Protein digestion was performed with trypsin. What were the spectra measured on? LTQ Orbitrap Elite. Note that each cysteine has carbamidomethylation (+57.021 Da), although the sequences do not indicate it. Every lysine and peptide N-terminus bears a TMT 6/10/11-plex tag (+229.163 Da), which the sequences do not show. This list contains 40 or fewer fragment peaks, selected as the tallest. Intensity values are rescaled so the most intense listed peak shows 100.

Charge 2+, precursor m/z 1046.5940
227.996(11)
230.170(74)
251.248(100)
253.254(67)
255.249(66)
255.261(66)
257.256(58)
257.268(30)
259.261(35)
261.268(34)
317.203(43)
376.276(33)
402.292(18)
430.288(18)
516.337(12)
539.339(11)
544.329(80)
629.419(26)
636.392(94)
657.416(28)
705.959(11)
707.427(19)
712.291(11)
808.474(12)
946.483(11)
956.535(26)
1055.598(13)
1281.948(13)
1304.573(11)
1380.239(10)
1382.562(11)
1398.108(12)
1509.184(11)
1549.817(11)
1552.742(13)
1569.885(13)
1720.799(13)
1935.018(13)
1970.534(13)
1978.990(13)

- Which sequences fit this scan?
  SINIQGNVQTTAPYK, 99%

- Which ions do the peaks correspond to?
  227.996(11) ?
230.170(74) intact tag
251.248(100) ?
253.254(67) ?
255.249(66) ?
255.261(66) ?
257.256(58) ?
257.268(30) ?
259.261(35) ?
261.268(34) ?
317.203(43) b1
376.276(33) y1
402.292(18) a2
430.288(18) b2
516.337(12) a3
539.339(11) y2
544.329(80) b3
629.419(26) a4
636.392(94) y3
657.416(28) b4
705.959(11) ?
707.427(19) y4
712.291(11) ?
808.474(12) y5
946.483(11) ?
956.535(26) b7
1055.598(13) b8
1281.948(13) ?
1304.573(11) ?
1380.239(10) ?
1382.562(11) ?
1398.108(12) ?
1509.184(11) ?
1549.817(11) ?
1552.742(13) ?
1569.885(13) ?
1720.799(13) ?
1935.018(13) ?
1970.534(13) ?
1978.990(13) ?

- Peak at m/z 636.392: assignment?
  The ion observed at m/z 636.392 is y3. It represents the last 3 residues (PYK), charge 1+.